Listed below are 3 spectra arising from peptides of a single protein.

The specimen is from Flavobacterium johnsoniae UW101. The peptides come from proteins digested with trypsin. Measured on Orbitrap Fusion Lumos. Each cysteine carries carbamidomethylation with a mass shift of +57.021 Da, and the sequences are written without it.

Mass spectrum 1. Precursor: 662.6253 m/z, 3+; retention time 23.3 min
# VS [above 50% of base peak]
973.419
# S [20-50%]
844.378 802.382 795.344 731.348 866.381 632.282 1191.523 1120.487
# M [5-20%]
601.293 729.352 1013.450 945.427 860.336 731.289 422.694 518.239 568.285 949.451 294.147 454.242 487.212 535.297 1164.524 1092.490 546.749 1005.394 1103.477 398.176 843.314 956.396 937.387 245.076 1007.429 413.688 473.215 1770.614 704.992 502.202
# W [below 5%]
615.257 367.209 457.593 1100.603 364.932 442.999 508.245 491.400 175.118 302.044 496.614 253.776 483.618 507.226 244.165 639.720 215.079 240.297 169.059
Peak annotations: 294.147 -> y2 +M(ox)K | 518.239 -> y4 +SH | 632.282 -> y5 +N | 795.344 -> y6 +Y | 398.176 -> y6 2+ | 866.381 -> y7 +A | 1013.450 -> y8 +F | 507.226 -> y8 2+ | 601.293 -> b5 | 729.352 -> b6 +Q | 844.378 -> b7 +D | 422.694 -> b7 2+ | 973.419 -> b8 +E | 487.212 -> b8 2+ | 1120.487 -> b9 +F | 1191.523 -> b10 +A | 367.209 -> y3-CH4SO | 454.242 -> y4-CH4SO | 568.285 -> y5-CH4SO | 615.257 -> y5-NH3 | 731.348 -> y6-CH4SO | 802.382 -> y7-CH4SO | 949.451 -> y8-CH4SO | 413.688 -> b7-H2O 2+ | 956.396 -> b8-NH3 | 945.427 -> a8 | 1092.490 -> a9 | 245.076 -> internal ED | 502.202 -> internal YNSH
Best hit: ISREDQDEFAYNSHM(ox)K (99%)

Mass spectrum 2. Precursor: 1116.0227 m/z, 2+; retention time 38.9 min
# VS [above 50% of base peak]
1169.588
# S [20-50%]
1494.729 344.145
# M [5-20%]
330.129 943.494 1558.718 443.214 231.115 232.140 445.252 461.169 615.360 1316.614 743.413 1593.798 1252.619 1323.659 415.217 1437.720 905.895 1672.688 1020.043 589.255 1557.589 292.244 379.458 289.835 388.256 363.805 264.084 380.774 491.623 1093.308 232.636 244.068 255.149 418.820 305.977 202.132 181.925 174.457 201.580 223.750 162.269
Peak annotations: 232.140 -> y2 +GR | 445.252 -> y4 +NV | 615.360 -> y6 +GL | 743.413 -> y7 +Q | 943.494 -> y9 +AE | 1169.588 -> y11 +PE | 1316.614 -> y12 +M(ox) | 1558.718 -> y15 +GNA | 344.145 -> b3 +IDD | 443.214 -> b4 +V | 1252.619 -> y12-CH4SO | 1323.659 -> y13-CH4SO | 1494.729 -> y15-CH4SO | 1593.798 -> y16-CH4SO | 415.217 -> a4 | 231.115 -> internal VM | 330.129 -> internal DDV | 461.169 -> internal DDVM
Best hit: IDDVMVGNAM(ox)PEAEQGLNVGR (99%)

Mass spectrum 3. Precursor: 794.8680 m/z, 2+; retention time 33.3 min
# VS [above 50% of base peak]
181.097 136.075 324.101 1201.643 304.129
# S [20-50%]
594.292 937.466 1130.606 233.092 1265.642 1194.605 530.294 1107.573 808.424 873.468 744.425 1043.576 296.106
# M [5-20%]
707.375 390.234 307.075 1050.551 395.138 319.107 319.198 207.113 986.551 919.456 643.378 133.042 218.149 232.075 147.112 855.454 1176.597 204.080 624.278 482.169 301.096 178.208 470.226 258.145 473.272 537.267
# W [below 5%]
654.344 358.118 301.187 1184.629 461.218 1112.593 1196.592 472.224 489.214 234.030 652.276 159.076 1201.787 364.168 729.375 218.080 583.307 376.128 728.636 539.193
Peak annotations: 147.112 -> y1 +K | 218.149 -> y2 +A | 319.198 -> y3 +T | 390.234 -> y4 +A | 537.267 -> y5 +M(ox) | 594.292 -> y6 +G | 707.375 -> y7 +I | 808.424 -> y8 +T | 937.466 -> y9 +E | 1050.551 -> y10 +L | 1107.573 -> y11 +G | 1194.605 -> y12 +S | 1265.642 -> y13 +A | 324.101 -> b2 +YC | 395.138 -> b3 +A | 482.169 -> b4 +S | 539.193 -> b5 +G | 652.276 -> b6 +L | 301.187 -> y3-H2O | 473.272 -> y5-CH4SO | 530.294 -> y6-CH4SO | 643.378 -> y7-CH4SO | 744.425 -> y8-CH4SO | 873.468 -> y9-CH4SO | 919.456 -> y9-H2O | 986.551 -> y10-CH4SO | 1043.576 -> y11-CH4SO | 1130.606 -> y12-CH4SO | 1176.597 -> y12-H2O | 1201.643 -> y13-CH4SO | 296.106 -> a2 | 624.278 -> a6 | 159.076 -> internal AS | 204.080 -> internal CA-CO | 232.075 -> internal CA | 258.145 -> internal SGL | 301.096 -> internal CAS-H2O | 319.107 -> internal CAS | 376.128 -> internal CASG | 133.042 -> immonium C(cam) | 136.075 -> immonium Y
Best hit: YCASGLETIGM(ox)ATAK (99%)

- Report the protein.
  acetyl-CoA C-acyltransferase (Fjoh_4755, A5FAL9).

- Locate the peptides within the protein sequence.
  IDDVMVGNAMPEAEQGLNVGR (50-70), YCASGLETIGMATAK (90-104), ISREDQDEFAYNSHMK (162-177).

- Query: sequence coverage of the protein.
  Coverage by residue: 52 of 393 (13%).